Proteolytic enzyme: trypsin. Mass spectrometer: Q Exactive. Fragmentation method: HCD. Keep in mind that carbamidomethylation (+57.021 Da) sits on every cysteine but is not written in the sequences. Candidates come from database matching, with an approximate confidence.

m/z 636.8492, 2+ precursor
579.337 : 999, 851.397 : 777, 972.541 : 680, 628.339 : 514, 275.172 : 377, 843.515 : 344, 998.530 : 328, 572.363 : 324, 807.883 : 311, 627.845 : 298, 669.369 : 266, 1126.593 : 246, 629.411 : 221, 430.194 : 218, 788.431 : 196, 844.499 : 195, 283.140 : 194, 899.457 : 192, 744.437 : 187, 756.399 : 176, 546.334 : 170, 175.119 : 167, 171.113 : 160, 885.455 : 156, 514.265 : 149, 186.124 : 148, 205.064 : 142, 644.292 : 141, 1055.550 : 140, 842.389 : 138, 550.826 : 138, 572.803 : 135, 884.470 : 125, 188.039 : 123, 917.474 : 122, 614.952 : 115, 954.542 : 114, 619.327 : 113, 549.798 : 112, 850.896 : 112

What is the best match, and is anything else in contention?
DGKEVDRVVGAK (prob. 99%)

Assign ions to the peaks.
y3 +GAK at 275.172, y6 +RVV at 629.411, y7 +D at 744.437, y8 +V at 843.515, y9 +E at 972.541, y10++ +K at 550.826, y11++ +G at 579.337, b4 at 430.194, b6 +VD at 644.292, b8 +RV at 899.457, b9 +V at 998.530, b10 +G at 1055.550, b11 +A at 1126.593, y9-H2O at 954.542, b3-H2O at 283.140, precursor-H2O++ at 627.845, precursor-NH3++ at 628.339, int. GK at 186.124

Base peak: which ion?
m/z 579.337 is y11++: the last 11 residues (GKEVDRVVGAK), charge 2+.

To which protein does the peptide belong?
Thioredoxin H-type 1 (P29449, Nicotiana tabacum), residues 96 to 107 (not unique: other genes encoding it, 2).